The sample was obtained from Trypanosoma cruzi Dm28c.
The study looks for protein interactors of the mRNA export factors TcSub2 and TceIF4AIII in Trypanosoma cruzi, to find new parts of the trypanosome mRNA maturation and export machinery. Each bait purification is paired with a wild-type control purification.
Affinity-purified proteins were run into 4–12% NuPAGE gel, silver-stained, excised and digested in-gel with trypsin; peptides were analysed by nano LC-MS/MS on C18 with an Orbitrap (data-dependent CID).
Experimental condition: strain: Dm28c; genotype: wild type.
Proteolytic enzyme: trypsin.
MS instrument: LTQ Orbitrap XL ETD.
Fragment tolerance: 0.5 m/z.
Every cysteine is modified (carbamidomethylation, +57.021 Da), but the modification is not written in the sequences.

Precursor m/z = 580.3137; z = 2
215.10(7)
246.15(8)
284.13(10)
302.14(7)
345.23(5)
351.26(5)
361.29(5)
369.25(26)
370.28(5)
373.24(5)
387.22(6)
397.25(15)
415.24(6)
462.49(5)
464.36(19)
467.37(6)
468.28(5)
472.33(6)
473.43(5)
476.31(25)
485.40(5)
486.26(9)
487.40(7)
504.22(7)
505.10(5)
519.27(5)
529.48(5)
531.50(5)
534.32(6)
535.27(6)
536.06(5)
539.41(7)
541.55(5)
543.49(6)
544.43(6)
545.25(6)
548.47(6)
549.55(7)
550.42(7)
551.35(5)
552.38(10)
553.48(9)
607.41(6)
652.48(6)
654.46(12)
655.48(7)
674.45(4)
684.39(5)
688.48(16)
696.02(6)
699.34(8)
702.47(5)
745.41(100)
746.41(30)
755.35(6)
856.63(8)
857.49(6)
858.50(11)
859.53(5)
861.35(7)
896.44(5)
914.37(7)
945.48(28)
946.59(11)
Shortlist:
  VDSIGLVDDVK: very high
Mods: none
Theoretical neutral mass: 1158.6132 Da
Mass error: -0.3 ppm
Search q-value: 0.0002
Protein's organism: Trypanosoma cruzi
Annotated peaks:
215.10 b2
246.15 y2
284.13 b3-H2O
302.14 b3
361.29 y3
373.24 y7^2+
387.22 a4
397.25 b4-H2O
415.24 b4
464.36 y9-H2O^2+
472.33 b5
476.31 y4
684.39 b7
688.48 y6
745.41 y7
746.41 y7 13C
858.50 y8
859.53 y8 13C
896.44 b9-H2O
914.37 b9
945.48 y9
946.59 y9 13C